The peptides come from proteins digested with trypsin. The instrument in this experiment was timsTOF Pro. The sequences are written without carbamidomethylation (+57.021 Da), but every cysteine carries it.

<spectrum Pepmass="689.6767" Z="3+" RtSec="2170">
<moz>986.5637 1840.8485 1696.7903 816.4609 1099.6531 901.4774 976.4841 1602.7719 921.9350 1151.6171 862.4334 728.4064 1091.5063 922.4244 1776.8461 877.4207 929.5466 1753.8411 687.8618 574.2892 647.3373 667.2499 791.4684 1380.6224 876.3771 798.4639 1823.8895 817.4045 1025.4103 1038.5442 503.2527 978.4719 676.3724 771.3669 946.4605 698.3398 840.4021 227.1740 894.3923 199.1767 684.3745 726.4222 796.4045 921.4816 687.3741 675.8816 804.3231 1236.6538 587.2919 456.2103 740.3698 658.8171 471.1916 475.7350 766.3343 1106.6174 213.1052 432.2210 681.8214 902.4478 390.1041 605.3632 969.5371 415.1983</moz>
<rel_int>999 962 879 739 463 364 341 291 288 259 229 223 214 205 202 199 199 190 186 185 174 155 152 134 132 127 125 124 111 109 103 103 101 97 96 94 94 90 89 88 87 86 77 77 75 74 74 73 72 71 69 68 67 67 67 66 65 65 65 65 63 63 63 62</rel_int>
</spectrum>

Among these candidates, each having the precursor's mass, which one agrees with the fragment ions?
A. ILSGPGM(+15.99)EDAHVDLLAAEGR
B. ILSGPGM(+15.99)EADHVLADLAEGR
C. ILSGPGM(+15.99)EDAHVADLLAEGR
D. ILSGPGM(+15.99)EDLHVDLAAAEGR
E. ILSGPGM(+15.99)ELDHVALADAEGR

The answer is D, ILSGPGM(+15.99)EDLHVDLAAAEGR. Matched b and y ions: 9 for A, 7 for B, 8 for C, 14 for D and 9 for E.

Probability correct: 0.99
Peaks accounted for: [(199.1767, "a2"), (227.1740, "b2"), (415.1983, "y4-NH3"), (432.2210, "y4"), (503.2527, "y5"), (574.2892, "y6"), (681.8214, "b13-H2O^2"), (687.3741, "y7"), (698.3398, "y13^2"), (840.4021, "y16-NH3^2"), (877.4207, "y17^2"), (901.4774, "y9"), (1038.5442, "y10"), (1151.6171, "y11"), (1380.6224, "b13"), (1696.7903, "y16"), (1753.8411, "y17"), (1776.8461, "y18-CH4SO"), (1840.8485, "y18")]